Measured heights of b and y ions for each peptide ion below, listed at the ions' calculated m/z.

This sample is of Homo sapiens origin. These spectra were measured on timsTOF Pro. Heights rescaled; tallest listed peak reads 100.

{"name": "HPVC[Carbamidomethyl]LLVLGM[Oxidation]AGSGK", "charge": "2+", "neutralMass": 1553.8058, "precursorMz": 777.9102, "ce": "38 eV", "peaks": {"235.119": [40, "b2"], "348.188": [100, "y4"], "566.260": [67, "y6"], "607.302": [55, "b5"], "623.282": [72, "y7"], "736.366": [44, "y8"], "835.434": [46, "y9"], "1136.595": [10, "b10"], "1221.633": [38, "y12"]}}

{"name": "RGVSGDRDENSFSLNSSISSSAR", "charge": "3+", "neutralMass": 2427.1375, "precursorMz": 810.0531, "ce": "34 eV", "peaks": {"422.207": [100, "b8++"], "486.728": [65, "b9++"], "507.252": [88, "y5"], "572.279": [33, "b6"], "707.368": [64, "y7"], "760.858": [23, "b14++"], "908.443": [47, "y9"], "1092.002": [54, "b21++"]}}

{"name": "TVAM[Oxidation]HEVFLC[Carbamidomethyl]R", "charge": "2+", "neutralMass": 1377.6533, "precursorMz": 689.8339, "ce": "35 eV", "peaks": {"272.160": [100, "b3"], "335.150": [55, "y2"], "419.196": [15, "b4"], "448.234": [40, "y3"], "556.255": [65, "b5"], "595.302": [92, "y4"], "685.297": [35, "b6"], "694.370": [64, "y5"], "784.366": [35, "b7"], "823.413": [64, "y6"], "960.472": [27, "y7"], "1044.518": [17, "b9"], "1178.545": [39, "y9"], "1204.549": [32, "b10"]}}

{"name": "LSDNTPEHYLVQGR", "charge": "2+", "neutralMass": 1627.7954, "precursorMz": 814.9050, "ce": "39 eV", "peaks": {"232.140": [50, "y2"], "360.199": [41, "y3"], "430.193": [32, "b4"], "459.267": [45, "y4"], "531.241": [79, "b5"], "572.352": [66, "y5"], "628.294": [10, "b6"], "735.415": [66, "y6"], "757.336": [8, "b7"], "872.474": [40, "y7"], "894.395": [46, "b8"], "1001.516": [37, "y8"], "1057.458": [34, "b9"], "1098.569": [100, "y9"], "1170.543": [14, "b10"], "1199.617": [14, "y10"]}}

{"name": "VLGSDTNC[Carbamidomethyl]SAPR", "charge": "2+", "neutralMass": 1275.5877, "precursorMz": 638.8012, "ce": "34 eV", "peaks": {"213.160": [22, "b2"], "270.181": [20, "b3"], "272.172": [18, "y2"], "357.213": [24, "b4"], "590.271": [11, "y5"], "687.331": [6, "b7"], "920.389": [34, "y8"], "1007.421": [17, "y9"], "1064.443": [100, "y10"], "1177.527": [13, "y11"]}}

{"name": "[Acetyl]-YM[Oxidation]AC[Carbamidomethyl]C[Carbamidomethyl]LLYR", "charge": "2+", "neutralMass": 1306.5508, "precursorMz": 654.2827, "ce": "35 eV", "peaks": {"338.182": [32, "y2"], "353.117": [100, "b2"], "424.154": [33, "b3"], "451.266": [85, "y3"], "564.350": [48, "y4"], "584.184": [65, "b4"], "724.381": [98, "y5"], "884.412": [68, "y6"], "955.449": [100, "y7"], "1102.484": [69, "y8"]}}

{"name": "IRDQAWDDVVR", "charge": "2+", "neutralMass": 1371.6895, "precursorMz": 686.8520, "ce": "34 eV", "peaks": {"270.192": [36, "b2"], "373.256": [94, "y3"], "385.219": [52, "b3"], "488.283": [100, "y4"], "513.278": [46, "b4"], "584.315": [38, "b5"], "603.310": [46, "y5"], "770.394": [29, "b6"], "789.389": [88, "y6"], "860.426": [22, "y7"], "885.421": [46, "b7"], "988.485": [10, "y8"], "1000.448": [100, "b8"], "1099.517": [19, "b9"], "1103.512": [34, "y9"], "1198.585": [25, "b10"]}}

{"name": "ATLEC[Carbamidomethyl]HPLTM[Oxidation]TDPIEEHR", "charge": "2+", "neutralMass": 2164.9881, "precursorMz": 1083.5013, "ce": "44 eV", "peaks": {"441.220": [37, "y3"], "570.263": [42, "y4"], "575.249": [35, "b5"], "712.308": [96, "b6"], "780.400": [95, "y6"], "895.427": [100, "y7"], "922.445": [70, "b8"], "996.474": [44, "y8"], "1143.510": [46, "y9"], "1244.558": [35, "y10"], "1454.694": [79, "y12"]}}

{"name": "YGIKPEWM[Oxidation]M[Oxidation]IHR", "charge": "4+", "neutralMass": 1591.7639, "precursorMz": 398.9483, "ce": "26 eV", "peaks": {"280.166": [8, "b5++"], "286.652": [41, "y4++"], "312.178": [100, "y2"], "425.262": [22, "y3"], "453.210": [22, "y6++"], "566.257": [40, "y8++"], "572.297": [22, "y4"], "630.305": [17, "y9++"], "688.366": [20, "b6"], "719.333": [19, "y5"], "874.446": [54, "b7"], "905.412": [6, "y6"], "1034.455": [5, "y7"]}}

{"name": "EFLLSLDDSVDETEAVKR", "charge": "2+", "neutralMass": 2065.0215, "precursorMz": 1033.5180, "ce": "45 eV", "peaks": {"277.118": [48, "b2"], "303.214": [14, "y2"], "390.202": [100, "b3"], "402.282": [24, "y3"], "473.319": [53, "y4"], "503.286": [29, "b4"], "590.318": [37, "b5"], "602.362": [19, "y5"], "703.403": [28, "b6"], "703.410": [32, "y6"], "818.429": [23, "b7"], "832.452": [28, "y7"], "933.456": [15, "b8"], "947.479": [22, "y8"], "1046.548": [59, "y9"], "1133.580": [8, "y10"], "1248.607": [31, "y11"], "1363.626": [39, "b12"], "1363.634": [48, "y12"], "1563.750": [28, "y14"]}}

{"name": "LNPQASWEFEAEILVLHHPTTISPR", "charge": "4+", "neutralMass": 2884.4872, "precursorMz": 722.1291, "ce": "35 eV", "peaks": {"228.134": [27, "b2"], "272.172": [40, "y2"], "325.187": [49, "b3"], "359.204": [45, "y3"], "386.222": [33, "y7++"], "454.751": [52, "y8++"], "472.288": [40, "y4"], "523.281": [68, "y9++"], "524.283": [24, "b5"], "573.336": [34, "y5"], "579.823": [5, "y10++"], "611.315": [36, "b6"], "629.357": [46, "y11++"], "674.383": [58, "y6"], "685.899": [41, "y12++"], "742.441": [44, "y13++"], "771.436": [100, "y7"], "797.394": [34, "b7"], "806.962": [42, "y14++"], "842.481": [30, "y15++"], "907.002": [26, "y16++"], "908.495": [88, "y8"], "926.437": [6, "b8"], "980.536": [22, "y17++"], "1045.057": [32, "y18++"], "1045.554": [94, "y9"], "1073.505": [31, "b9"], "1106.563": [26, "b19++"], "1138.097": [27, "y19++"], "1158.638": [18, "y10"], "1207.611": [14, "b21++"], "1217.132": [23, "y21++"], "1257.706": [30, "y11"], "1281.161": [12, "y22++"], "1370.790": [26, "y12"]}}

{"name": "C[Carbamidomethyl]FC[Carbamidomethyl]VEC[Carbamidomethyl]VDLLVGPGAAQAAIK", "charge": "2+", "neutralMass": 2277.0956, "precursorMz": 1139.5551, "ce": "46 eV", "peaks": {"260.197": [62, "y2"], "308.106": [44, "b2"], "331.234": [52, "y3"], "402.271": [77, "y4"], "468.137": [35, "b3"], "530.330": [30, "y5"], "567.205": [52, "b4"], "601.367": [45, "y6"], "672.404": [51, "y7"], "696.248": [50, "b5"], "826.478": [100, "y9"], "856.279": [19, "b6"], "883.500": [98, "y10"], "955.347": [43, "b7"], "982.568": [51, "y11"], "1070.374": [57, "b8"], "1095.652": [45, "y12"], "1183.458": [34, "b9"], "1208.736": [20, "y13"], "1296.542": [20, "b10"], "1323.763": [16, "y14"], "1395.611": [8, "b11"], "1422.832": [36, "y15"], "1452.632": [46, "b12"]}}

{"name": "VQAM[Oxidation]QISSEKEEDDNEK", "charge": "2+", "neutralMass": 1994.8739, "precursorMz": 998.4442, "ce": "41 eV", "peaks": {"446.207": [55, "b4"], "505.225": [46, "y4"], "574.265": [53, "b5"], "620.252": [60, "y5"], "687.349": [64, "b6"], "774.381": [27, "b7"], "878.337": [52, "y7"], "990.456": [100, "b9"], "1376.636": [26, "b12"], "1606.690": [11, "b14"]}}

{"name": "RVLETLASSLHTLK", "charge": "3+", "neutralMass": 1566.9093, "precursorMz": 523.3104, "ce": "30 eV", "peaks": {"260.197": [32, "y2"], "361.245": [28, "y3"], "369.261": [67, "b3"], "392.240": [61, "b7++"], "498.303": [33, "y4"], "599.351": [100, "b5"], "600.335": [19, "y11++"], "611.388": [40, "y5"], "698.420": [9, "y6"], "711.409": [19, "b13++"], "712.435": [51, "b6"], "783.472": [39, "b7"], "785.452": [54, "y7"], "856.489": [52, "y8"], "969.573": [10, "y9"], "1070.620": [19, "y10"]}}